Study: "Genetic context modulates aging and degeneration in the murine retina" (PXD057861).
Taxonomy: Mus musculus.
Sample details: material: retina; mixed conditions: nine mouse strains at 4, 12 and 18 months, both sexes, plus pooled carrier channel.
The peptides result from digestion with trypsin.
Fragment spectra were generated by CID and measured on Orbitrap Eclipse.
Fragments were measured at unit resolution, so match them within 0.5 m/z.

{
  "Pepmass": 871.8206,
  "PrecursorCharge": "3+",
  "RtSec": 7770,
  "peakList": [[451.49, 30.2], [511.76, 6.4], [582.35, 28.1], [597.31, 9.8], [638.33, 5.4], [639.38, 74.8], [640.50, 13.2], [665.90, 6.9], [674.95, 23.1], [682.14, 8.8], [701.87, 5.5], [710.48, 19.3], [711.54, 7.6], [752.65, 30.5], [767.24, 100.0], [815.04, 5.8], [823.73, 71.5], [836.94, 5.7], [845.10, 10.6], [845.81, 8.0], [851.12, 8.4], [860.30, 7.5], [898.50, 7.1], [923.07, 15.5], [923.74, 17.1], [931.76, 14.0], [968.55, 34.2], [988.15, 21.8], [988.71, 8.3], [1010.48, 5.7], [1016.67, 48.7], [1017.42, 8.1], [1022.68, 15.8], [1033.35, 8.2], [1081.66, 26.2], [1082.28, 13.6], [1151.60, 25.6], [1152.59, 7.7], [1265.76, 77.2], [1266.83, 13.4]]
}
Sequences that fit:
1. [TMTpro]-YGLADVVENPGIITDIGMK[TMTpro] (firm)
PTMs: a TMTpro tag on the N-terminus and a TMTpro tag on K19
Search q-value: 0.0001
Protein match: F-box only protein 38 (Fbxo38, Q8BMI0)
Neutral mass: 2612.440 Da
What each peak is: 451.49: y1 | 582.35: y2 | 639.38: y3 | 752.65: y4 | 968.55: y6 | 1081.66: y7 | 674.95: y10++ | 845.81: y13++ | 988.71: y16++ | 638.33: b3 | 923.74: b6 | 1022.68: b7 | 1151.60: b8 | 1265.76: b9 | 682.14: b10++ | 710.48: b11++ | 767.24: b12++ | 823.73: b13++ | 931.76: b15++ | 988.15: b16++ | 1016.67: b17++ | 1082.28: b18++ | 665.90: y10-H2O++ | 836.94: y13-H2O++ | 640.50: y3 M+1 | 1152.59: b8 M+1 | 1266.83: b9 M+1